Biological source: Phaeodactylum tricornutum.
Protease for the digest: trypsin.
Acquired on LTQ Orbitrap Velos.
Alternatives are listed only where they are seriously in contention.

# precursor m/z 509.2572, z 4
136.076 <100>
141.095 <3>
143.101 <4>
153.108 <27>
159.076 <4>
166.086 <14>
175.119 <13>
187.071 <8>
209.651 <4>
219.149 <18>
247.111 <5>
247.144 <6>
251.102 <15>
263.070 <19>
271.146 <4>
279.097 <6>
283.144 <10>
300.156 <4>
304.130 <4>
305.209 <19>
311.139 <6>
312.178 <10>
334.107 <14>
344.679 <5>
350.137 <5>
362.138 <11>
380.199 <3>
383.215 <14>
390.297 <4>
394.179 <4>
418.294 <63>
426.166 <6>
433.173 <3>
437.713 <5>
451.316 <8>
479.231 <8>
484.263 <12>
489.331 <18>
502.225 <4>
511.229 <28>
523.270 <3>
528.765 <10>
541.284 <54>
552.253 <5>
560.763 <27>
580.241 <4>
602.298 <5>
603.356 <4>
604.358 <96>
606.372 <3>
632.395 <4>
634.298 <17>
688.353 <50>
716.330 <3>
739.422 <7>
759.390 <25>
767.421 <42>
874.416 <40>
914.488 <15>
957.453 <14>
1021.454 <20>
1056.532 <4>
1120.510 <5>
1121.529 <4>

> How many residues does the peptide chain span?
It contains 15 residues.

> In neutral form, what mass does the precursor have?
2033.000 Da, i.e. (m/z − 1.00728) × 4.

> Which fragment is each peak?
175.119,y1
312.178,y2
383.215,y3
484.263,y4
541.284,y5
271.146,y5++
688.353,y6
344.679,y6++
759.390,y7
380.199,y7++
874.416,y8
437.713,y8++
1021.454,y9
511.229,y9++
1120.510,y10
560.763,y10++
634.298,y11++
418.294,b1
489.331,b2
604.358,b3
767.421,b4
914.488,b5
523.270,y5-H2O
957.453,y9-CH4SO
479.231,y9-CH4SO++
502.225,y9-H2O++
528.765,y10-CH4SO++
552.253,y10-NH3++
602.298,y11-CH4SO++
159.076,int. GT
187.071,int. AD
219.149,int. FV-CO
247.111,int. VM(ox)
247.144,int. FV
251.102,int. DY-CO
263.070,int. M(ox)D
279.097,int. DY
283.144,int. YF-CO
311.139,int. YF
334.107,int. M(ox)DA
350.137,int. ADY
362.138,int. VM(ox)D
394.179,int. FVM(ox)
426.166,int. DYF
433.173,int. VM(ox)DA
136.076,Y immonium

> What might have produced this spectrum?
(itraq8)-LADYFVM(ox)DAFGTAHR
Match probability: 99%

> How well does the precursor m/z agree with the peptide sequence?
The mass error is +0.7 ppm, as the calculated m/z is 509.2569.

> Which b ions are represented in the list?
b1, b2, b3, b4 and b5.

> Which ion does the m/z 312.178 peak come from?
The peak at m/z 312.178 is assigned to y2, which represents the last 2 residues (HR), charge 1+.

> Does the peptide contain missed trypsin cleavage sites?
No site was missed.